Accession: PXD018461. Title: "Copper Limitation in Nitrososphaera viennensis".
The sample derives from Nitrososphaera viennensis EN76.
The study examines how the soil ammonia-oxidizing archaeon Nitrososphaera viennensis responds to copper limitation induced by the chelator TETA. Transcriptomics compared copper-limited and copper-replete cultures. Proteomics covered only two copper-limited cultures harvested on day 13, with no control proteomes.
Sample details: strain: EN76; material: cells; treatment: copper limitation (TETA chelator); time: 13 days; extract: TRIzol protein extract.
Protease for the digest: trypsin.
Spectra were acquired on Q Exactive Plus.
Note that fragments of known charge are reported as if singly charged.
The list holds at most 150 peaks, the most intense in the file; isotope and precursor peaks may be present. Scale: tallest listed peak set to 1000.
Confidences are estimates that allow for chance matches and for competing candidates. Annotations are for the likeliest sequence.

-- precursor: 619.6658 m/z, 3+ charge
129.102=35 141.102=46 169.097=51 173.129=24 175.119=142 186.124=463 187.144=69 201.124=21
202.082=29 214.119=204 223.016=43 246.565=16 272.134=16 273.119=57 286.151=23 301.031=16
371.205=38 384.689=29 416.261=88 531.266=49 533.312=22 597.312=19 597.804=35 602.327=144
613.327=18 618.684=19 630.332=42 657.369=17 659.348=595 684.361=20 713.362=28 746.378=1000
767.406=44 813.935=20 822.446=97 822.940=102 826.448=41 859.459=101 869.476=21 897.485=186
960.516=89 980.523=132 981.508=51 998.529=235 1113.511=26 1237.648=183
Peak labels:
175.119  y1
416.261  y3
602.327  y5
659.348  y6
746.378  y7
859.459  y8
960.516  y9
630.332  y12^2+
822.446  y15^2+
214.119  b2
713.362  b6
826.448  b7
897.485  b8
998.529  b9
286.151  y2-NH3
813.935  y15-NH3^2+
980.523  b9-H2O
981.508  b9-NH3
1237.648  b12-H2O
186.124  a2
173.129  internal-LS-CO
201.124  internal-LS
202.082  internal-SGG
272.134  internal-DR
822.940  y15^2+ isotope
Proposed peptide: NVLDRDLATLSGGELQR
Conf.: 0.99
Alternative assignments: none found
Elemental formula: C77H133N25O28
Theoretical neutral mass: 1855.9752 Da
Precursor error: +0.2 ppm
Share of listed intensity explained: 85%
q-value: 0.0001
Protein: ABC transporter-related RNase L inhibitor (NVIE_017610, A0A060HHF1)
Location: 212-228
Neutral mass: 1855.976 Da